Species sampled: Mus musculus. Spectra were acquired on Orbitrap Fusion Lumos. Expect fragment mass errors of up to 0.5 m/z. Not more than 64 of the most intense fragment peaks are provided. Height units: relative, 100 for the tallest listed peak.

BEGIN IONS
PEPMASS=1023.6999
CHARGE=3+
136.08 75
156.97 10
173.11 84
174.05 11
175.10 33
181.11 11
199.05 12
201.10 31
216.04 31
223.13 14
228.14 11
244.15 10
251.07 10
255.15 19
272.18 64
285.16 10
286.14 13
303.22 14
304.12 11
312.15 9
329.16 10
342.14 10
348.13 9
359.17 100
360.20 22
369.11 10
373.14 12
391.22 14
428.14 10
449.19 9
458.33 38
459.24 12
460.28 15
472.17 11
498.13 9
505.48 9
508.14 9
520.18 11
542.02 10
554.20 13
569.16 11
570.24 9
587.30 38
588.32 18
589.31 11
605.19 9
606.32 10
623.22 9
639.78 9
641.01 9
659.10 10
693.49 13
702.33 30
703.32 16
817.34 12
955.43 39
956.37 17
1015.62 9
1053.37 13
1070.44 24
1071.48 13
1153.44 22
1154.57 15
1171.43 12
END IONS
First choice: no peptide assigned